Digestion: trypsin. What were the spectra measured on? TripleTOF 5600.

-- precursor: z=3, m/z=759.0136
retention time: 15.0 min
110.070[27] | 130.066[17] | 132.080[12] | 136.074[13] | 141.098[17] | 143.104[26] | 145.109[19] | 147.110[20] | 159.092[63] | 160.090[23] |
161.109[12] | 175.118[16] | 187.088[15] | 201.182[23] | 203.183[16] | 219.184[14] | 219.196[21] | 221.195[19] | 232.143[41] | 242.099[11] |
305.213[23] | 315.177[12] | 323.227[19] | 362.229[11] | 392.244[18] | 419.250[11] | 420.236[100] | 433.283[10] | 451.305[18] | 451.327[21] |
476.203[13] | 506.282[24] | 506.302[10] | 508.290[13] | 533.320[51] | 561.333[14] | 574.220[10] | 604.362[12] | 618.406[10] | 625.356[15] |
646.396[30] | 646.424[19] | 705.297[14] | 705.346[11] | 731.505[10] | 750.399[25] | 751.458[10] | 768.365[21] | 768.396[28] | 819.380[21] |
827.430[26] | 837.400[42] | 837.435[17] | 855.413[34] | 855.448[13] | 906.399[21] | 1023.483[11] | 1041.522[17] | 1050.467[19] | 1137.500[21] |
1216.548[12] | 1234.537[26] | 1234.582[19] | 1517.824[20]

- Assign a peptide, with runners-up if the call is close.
  [iTRAQ8plex]-SNFDSWPSGSSNTGAEDGR (confident)

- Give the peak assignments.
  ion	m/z
y1+	175.118
y2+	232.143
y4+	476.203
y9+	906.399
y13+	1234.537
b1+	392.244
b2+	506.282
b4+	768.396
b5+	855.413
b5-H2O+	837.400
b6-H2O+	1023.483
a3+	625.356
Imm-W	159.092
whole tag	305.213

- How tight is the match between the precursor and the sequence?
  The m/z should be 759.0103 in theory, so the error is +4.3 ppm.

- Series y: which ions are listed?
  y1, y2, y4, y9 and y13.

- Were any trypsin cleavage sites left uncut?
  No.